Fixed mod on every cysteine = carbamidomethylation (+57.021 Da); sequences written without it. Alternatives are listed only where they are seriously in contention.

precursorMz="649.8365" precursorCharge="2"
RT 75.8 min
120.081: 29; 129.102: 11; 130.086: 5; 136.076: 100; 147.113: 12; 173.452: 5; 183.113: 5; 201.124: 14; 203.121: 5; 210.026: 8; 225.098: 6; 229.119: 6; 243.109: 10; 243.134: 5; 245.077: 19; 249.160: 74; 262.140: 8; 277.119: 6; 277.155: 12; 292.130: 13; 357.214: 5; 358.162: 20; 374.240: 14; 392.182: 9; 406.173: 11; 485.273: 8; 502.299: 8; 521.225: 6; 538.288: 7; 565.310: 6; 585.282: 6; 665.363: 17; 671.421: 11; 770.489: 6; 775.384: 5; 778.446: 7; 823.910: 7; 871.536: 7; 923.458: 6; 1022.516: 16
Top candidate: YIDEIYQNIK (secure)
PTMs: none
Precursor mass error: +2.3 ppm
Matched intensity: 75%
Cleavages seen: 7 of 9
Neutral mass: 1297.658 Da
Assignments:
147.113 → y1
374.240 → y3
502.299 → y4
665.363 → y5
778.446 → y6
1022.516 → y8
277.155 → b2
392.182 → b3
521.225 → b4
129.102 → y1-H2O
130.086 → y1-NH3
357.214 → y3-NH3
485.273 → y4-NH3
249.160 → a2
201.124 → ID-CO internal
229.119 → ID internal
243.109 → QN internal
243.134 → EI internal
245.077 → DE internal
292.130 → YQ internal
358.162 → IDE internal
406.173 → YQN internal
136.076 → immonium Y

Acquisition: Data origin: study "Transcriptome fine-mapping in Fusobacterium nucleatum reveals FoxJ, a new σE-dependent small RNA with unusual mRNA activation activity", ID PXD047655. The sample derives from Fusobacterium nucleatum subsp. nucleatum ATCC 23726. The sample: strain: ATCC 23726; material: cells; genome: NZ_CP028109.1. The peptides come from proteins digested with trypsin. Precursors were fragmented using HCD; instrument: Orbitrap Fusion.